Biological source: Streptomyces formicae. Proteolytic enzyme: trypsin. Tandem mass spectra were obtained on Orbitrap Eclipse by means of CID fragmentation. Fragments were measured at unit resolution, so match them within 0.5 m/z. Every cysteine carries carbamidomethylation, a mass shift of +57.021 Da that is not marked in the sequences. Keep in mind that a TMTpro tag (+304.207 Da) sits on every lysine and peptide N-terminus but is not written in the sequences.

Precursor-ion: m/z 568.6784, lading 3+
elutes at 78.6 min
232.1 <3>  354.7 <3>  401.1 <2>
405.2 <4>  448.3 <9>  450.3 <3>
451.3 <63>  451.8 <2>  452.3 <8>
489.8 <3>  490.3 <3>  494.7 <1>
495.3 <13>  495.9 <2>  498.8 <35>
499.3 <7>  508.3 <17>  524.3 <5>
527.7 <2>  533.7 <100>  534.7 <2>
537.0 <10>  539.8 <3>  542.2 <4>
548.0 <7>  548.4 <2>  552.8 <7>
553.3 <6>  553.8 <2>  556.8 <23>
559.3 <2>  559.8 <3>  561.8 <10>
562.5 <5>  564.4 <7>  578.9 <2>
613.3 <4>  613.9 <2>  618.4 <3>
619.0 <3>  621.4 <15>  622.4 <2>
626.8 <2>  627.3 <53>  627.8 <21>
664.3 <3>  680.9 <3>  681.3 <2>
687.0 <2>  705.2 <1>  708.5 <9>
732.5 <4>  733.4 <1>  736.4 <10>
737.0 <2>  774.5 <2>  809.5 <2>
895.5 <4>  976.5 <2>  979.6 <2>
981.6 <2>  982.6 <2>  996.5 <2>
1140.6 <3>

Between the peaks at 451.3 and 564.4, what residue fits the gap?
A difference of 113.1 is observed; it matches leucine or isoleucine (L/I), residue mass 113.1.

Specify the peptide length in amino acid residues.
10 residues in total.

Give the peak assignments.
y4²⁺ at 354.7, y5²⁺ at 405.2, b5²⁺ at 448.3, y1 at 451.3, b6-H2O²⁺ at 489.8, b6²⁺ at 498.8, b7-H2O²⁺ at 533.7, b8-H2O²⁺ at 561.8, y2 at 564.4, b3 at 618.4, y3 at 621.4, y3 iso1 at 622.4, b9²⁺ at 627.3, y4 at 708.5, b4 at 732.5, b4 iso1 at 733.4, y5 at 809.5, b5 at 895.5, b6-NH3 at 979.6, b6 at 996.5, b8 at 1140.6

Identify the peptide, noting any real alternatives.
SLLNYTSGLK
Chance of being right: 0.99
Lower-ranked matches: none found

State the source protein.
Beta-lactamase-related domain-containing protein (KY5_5819, A0A291QH41), residues 149 to 158.

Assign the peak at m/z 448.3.
Peak m/z 448.3 -> b5²⁺: the first 5 residues (SLLNY), charge 2+.